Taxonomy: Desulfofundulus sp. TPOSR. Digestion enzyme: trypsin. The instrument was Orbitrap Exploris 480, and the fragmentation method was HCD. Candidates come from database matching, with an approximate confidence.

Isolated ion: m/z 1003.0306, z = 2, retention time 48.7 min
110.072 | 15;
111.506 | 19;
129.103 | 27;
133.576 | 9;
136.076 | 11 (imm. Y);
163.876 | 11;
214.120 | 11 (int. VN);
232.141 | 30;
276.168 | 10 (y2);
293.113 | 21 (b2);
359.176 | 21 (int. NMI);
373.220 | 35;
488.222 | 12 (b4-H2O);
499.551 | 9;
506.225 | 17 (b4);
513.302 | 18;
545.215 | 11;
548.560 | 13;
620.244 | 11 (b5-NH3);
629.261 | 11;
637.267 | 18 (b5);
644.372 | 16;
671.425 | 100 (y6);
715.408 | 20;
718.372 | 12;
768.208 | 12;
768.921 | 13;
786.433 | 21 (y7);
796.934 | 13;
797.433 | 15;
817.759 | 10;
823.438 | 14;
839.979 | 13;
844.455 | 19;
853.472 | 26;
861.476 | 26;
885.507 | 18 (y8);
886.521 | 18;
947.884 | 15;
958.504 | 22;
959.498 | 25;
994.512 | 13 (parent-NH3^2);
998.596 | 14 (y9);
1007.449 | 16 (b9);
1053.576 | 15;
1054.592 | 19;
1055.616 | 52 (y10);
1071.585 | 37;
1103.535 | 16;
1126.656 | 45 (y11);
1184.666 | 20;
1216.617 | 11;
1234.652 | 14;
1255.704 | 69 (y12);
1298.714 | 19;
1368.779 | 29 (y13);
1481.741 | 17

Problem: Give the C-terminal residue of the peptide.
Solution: R, arginine.

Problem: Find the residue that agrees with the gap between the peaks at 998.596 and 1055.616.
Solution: Gap: 57.020 | Match: glycine (G) | Residue mass: 57.021

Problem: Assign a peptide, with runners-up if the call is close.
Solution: EYVNMIEAGIVDPAKVTR (0.99)

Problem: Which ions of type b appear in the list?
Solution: b2, b4, b5 and b9.

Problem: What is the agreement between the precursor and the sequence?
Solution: Theoretical m/z 1003.0248; mass error +5.8 ppm.

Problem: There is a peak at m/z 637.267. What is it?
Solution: m/z 637.267 is labelled b5, which refers to the first 5 residues (EYVNM), charge 1+.